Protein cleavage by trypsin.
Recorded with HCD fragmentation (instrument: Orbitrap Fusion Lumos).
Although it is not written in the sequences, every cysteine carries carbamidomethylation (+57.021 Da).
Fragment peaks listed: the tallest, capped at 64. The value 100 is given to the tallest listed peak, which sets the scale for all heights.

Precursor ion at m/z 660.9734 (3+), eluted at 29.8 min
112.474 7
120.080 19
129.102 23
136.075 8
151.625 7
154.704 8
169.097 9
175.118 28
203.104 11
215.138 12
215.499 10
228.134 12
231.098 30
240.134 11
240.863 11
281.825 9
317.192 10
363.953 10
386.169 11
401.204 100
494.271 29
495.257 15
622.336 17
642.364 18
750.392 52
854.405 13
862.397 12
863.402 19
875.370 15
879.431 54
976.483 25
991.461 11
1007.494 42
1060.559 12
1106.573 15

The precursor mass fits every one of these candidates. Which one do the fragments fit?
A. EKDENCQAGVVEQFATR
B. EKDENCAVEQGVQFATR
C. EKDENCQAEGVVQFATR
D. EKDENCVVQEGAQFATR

Candidate D. Per candidate, the matched b and y ions number 4 for A, 4 for B, 4 for C and 9 for D.

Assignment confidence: 0.99
Annotation:
175.118 → y1
494.271 → y4
622.336 → y5
750.392 → y7
879.431 → y8
1007.494 → y9
1106.573 → y10
862.397 → y15^2+
875.370 → b7
240.134 → b2-18
228.134 → int(VQ)
386.169 → int(QEGA)
120.080 → Imm-F